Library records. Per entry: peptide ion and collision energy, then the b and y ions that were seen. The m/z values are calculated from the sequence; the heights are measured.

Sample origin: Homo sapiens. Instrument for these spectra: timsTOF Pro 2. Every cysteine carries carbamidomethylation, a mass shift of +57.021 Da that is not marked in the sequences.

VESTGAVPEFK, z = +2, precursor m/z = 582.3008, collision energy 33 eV
294.181	58	y(2)
520.277	100	y(4)
545.257	47	b(6)
644.325	88	b(7)
690.382	69	y(6)
747.404	68	y(7)
848.451	55	y(8)
935.483	61	y(9)
1064.526	80	y(10)

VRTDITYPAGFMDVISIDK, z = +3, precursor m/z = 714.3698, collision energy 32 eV
256.177	55	b(2)
375.224	33	y(3)
462.256	20	y(4)
473.753	39	b(8)^2+
509.272	94	b(9)^2+
537.783	51	b(10)^2+
575.340	17	y(5)
585.336	43	b(5)
611.317	43	b(11)^2+
646.831	100	y(12)^2+
674.408	36	y(6)
686.383	31	b(6)
728.363	38	y(13)^2+
783.885	18	b(14)^2+
789.435	31	y(7)
849.446	55	b(7)
920.476	39	y(8)
997.998	31	b(18)^2+
1017.536	20	b(9)
1067.544	24	y(9)
1074.558	15	b(10)
1124.566	28	y(10)
1195.603	47	y(11)
1292.656	36	y(12)

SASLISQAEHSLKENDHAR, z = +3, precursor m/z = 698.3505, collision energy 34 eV
472.277	71	b(5)
603.802	61	y(10)^2+
612.285	62	y(5)
741.327	35	y(6)
811.388	85	y(14)^2+
855.918	100	b(16)^2+
867.930	68	y(15)^2+
869.422	56	y(7)
967.988	95	y(17)^2+
1206.597	30	y(10)
1352.717	86	b(13)

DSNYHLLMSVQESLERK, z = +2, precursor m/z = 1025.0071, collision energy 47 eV
480.173	100	b(4)
632.373	54	y(5)
974.440	51	b(8)
1075.574	67	y(9)
1288.599	45	b(11)
1319.699	59	y(11)

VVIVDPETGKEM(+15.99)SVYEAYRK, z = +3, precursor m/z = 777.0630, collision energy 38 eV
199.144	92	b(2)
312.228	79	b(3)
415.214	95	y(6)^2+
526.324	65	b(5)
646.303	60	y(10)^2+
666.357	34	y(5)
829.420	80	y(6)
902.433	69	y(15)^2+
959.946	68	y(16)^2+
1009.480	100	y(17)^2+
1066.022	55	y(18)^2+

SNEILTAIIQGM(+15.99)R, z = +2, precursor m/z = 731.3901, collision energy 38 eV
331.125	100	b(3)
379.176	75	y(3)
444.209	89	b(4)
507.234	45	y(4)
557.293	43	b(5)
620.318	48	y(5)
658.341	54	b(6)
729.378	45	b(7)
733.403	47	y(6)
804.440	33	y(7)
842.462	30	b(8)
905.487	49	y(8)
955.546	52	b(9)
1018.571	59	y(9)

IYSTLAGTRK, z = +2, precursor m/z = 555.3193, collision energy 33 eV
364.187	20	b(3)
461.283	31	y(4)
532.320	100	y(5)
645.404	44	y(6)
649.356	19	b(6)
706.377	27	b(7)
746.452	26	y(7)
833.484	90	y(8)
963.526	14	b(9)
996.547	33	y(9)

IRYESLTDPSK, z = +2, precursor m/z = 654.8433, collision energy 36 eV
331.198	47	y(3)
562.298	50	b(4)
762.414	41	b(6)
876.431	45	y(8)
978.489	100	b(8)
1162.574	33	b(10)